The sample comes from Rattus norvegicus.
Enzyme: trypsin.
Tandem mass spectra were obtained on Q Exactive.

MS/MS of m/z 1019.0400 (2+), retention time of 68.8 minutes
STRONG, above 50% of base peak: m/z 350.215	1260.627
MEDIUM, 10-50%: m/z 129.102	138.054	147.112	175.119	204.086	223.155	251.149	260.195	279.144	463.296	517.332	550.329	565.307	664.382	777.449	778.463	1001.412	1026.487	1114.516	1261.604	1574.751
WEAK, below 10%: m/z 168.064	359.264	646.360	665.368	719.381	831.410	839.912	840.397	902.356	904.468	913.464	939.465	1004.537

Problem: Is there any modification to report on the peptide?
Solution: No, nothing to report.

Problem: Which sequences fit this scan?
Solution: VIHLSNLPHSGYSDSAVLK
Match probability: 0.99
Other candidates: none

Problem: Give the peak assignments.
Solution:
129.102  y1-H2O
147.112  y1
223.155  int. IH-CO
251.149  int. IH
260.195  y2
350.215  b3
359.264  y3
463.296  b4
517.332  y5
550.329  b5
646.360  b6-H2O
664.382  b6
719.381  y7
777.449  b7
831.410  b16-NH3++
839.912  b16++
904.468  y17-NH3++
939.465  y9
1026.487  y10
1260.627  y12
1574.751  y15

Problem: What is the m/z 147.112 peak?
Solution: It is y1 at m/z 147.112: the last residue (K), charge 1+.